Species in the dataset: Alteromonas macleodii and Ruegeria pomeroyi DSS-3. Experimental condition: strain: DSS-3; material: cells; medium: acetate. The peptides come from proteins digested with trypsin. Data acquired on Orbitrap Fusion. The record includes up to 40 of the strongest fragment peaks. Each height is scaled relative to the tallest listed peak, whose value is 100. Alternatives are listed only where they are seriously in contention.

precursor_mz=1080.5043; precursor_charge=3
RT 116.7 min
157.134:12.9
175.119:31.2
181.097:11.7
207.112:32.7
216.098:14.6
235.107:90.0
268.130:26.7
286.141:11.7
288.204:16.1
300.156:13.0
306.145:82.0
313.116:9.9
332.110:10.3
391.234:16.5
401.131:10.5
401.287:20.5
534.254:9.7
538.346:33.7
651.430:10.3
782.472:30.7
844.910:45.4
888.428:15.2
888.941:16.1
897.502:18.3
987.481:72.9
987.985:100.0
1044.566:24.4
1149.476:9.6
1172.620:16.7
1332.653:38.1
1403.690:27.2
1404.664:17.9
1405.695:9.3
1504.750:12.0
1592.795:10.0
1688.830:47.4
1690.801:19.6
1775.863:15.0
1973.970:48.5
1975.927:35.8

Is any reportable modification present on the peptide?
Yes. Modification(s): carbamidomethylation on C20.

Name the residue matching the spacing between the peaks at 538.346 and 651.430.
Gap of 113.084 observed, consistent with residue mass 113.084 for leucine or isoleucine (L/I).

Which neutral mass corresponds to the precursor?
Applying (m/z − 1.00728) × 3 yields 3238.491 Da.

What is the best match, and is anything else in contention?
YAAIDSQSDESVPTSPSTAC(cam)QFDMLHLLR
Confidence: 99%

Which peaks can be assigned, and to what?
y1 175.119, y2 288.204, y3 401.287, y4 538.346, y5 651.430, y6 782.472, y7 897.502, y8 1044.566, y9 1172.620, y10 1332.653, y11 1403.690, y12 1504.750, y14 1688.830, y14++ 844.910, y15 1775.863, y15++ 888.428, y17 1973.970, y17++ 987.481, b2 235.107, b3 306.145, b5 534.254, b11-H2O 1149.476, a2 207.112, int SQ 216.098, int PTS-H2O 268.130, int PTS 286.141, int AID 300.156, int SDE 332.110, y17++ 13C 987.985

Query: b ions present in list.
b2, b3 and b5.